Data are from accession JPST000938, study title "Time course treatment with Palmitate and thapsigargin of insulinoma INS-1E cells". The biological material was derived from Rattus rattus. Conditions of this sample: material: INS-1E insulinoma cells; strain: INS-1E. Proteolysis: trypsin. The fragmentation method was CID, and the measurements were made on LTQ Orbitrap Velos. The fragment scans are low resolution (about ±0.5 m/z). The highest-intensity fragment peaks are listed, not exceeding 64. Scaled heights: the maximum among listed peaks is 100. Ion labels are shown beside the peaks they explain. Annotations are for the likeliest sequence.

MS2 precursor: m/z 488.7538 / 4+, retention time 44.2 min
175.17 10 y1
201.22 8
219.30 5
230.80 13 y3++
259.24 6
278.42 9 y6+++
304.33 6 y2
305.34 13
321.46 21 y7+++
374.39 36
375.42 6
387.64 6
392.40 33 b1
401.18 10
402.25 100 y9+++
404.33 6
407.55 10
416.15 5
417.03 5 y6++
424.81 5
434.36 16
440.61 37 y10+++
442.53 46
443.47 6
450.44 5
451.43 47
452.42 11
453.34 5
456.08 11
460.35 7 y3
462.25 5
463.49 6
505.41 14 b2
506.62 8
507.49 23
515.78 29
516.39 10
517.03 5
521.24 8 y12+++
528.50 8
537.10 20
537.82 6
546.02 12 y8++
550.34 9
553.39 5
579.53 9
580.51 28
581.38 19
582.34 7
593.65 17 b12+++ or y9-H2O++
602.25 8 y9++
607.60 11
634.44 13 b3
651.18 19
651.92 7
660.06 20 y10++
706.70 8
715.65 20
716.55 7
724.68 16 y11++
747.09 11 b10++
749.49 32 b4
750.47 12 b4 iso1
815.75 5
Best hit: (+304.21)-SIEDIEERTDRER [high]
Modified residues: an iTRAQ 8-plex tag on the N-terminus | Theoretical neutral mass: 1950.9914 Da | Error: -2.7 ppm | Share of listed intensity explained: 43% | Backbone bonds with an ion: 10 of 12 | Protein: Spectrin repeat containing nuclear envelope protein 1 (Syne1, A0ABK0LEP2) | Neutral mass: 1950.986 Da | Order not shown by the fragments: R8-D10